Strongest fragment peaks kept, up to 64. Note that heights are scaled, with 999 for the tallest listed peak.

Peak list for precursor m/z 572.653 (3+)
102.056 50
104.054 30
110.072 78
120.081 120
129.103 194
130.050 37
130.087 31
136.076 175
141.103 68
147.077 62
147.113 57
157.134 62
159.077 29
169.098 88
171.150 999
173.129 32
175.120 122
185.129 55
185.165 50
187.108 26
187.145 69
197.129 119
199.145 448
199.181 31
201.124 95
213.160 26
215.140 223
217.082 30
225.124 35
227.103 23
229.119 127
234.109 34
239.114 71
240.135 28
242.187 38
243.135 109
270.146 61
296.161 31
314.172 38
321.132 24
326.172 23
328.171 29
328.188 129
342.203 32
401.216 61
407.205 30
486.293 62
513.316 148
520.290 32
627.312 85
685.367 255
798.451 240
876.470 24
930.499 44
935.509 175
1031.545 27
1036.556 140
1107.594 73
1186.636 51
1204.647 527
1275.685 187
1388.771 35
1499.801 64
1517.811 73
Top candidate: VVEIAPATHLD[+57.0215]PQLR
Match confidence: fairly high
PTMs: carbamidomethylation on D11
Matched peaks: 102.056 (imm E) | 110.072 (imm H) | 141.103 (AP-CO internal) | 157.134 (IA-CO internal) | 169.098 (AP internal) | 171.150 (a2) | 175.120 (y1) | 185.129 (IA internal) | 199.145 (b2) | 201.124 (VE-CO internal) | 215.140 (EI-CO internal) | 225.124 (EI-H2O internal) | 229.119 (VE internal) | 239.114 (TH internal) | 240.135 (APA internal) | 243.135 (EI internal) | 270.146 (PAT internal) | 296.161 (EIA-H2O internal) | 314.172 (EIA internal) | 328.188 (b3) | 342.203 (VEI internal) | 407.205 (PATH internal) | 513.316 (y4) | 520.290 (PATHL internal) | 685.367 (y5) | 798.451 (y6) | 935.509 (y7) | 1036.556 (y8) | 1107.594 (y9) | 1186.636 (y10-H2O) | 1204.647 (y10) | 1275.685 (y11) | 1388.771 (y12) | 1499.801 (y13-H2O) | 1517.811 (y13)

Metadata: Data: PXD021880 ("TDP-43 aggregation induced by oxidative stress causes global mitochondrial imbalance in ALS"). Organism: Mus musculus. The protease here was trypsin. Instrument of acquisition: Q Exactive HF. The software merged each recognised isotope cluster into one peak at charge 1.